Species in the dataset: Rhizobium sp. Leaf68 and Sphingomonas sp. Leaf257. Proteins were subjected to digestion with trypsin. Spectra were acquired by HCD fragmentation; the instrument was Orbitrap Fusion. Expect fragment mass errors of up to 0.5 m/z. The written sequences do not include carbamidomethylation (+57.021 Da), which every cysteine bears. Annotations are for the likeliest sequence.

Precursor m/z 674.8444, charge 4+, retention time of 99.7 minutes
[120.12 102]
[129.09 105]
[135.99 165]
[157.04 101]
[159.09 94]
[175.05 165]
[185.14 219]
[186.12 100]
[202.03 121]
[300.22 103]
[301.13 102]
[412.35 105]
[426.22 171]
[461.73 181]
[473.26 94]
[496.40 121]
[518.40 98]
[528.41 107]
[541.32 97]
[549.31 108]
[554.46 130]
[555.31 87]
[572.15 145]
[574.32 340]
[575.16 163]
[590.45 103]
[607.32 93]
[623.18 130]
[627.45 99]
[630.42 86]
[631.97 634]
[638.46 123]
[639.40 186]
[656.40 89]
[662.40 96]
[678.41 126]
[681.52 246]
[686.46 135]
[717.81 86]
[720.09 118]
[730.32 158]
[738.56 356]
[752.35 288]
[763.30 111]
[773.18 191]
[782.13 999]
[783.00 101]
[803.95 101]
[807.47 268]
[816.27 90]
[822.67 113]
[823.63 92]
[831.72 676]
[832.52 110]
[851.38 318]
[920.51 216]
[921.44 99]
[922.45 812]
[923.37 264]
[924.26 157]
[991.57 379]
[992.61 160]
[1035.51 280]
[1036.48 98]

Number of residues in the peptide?
Its length is 24 residues.

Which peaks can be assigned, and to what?
y4 (549.31); y5 +E (678.41); y6 +E (807.47); y7 +L (920.51); y8 +A (991.57); y8++ (496.40); y10++ +GV (574.32); y11++ +D (631.97); y12++ +V (681.52); y13++ +N (738.56); y14++ +S (782.13); y15++ +V (831.72); b6 (752.35); b7 +V (851.38); b7++ (426.22); b8 +A (922.45); b8++ (461.73); b9 +I (1035.51); b9++ (518.40); b13++ (717.81); b15++ +DG (803.95); y1 or a2 (175.05); F immonium (120.12); Y immonium (135.99); y7 isotope (921.44); b8 isotope (923.37); y8 isotope (992.61); b9 isotope (1036.48)

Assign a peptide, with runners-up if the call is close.
DSDRYDVAIVSNVDGVALEEVFKR - very strong, 99%

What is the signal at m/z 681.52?
The ion y12++ gives the peak at m/z 681.52; it corresponds to the last 12 residues (VDGVALEEVFKR), charge 2+.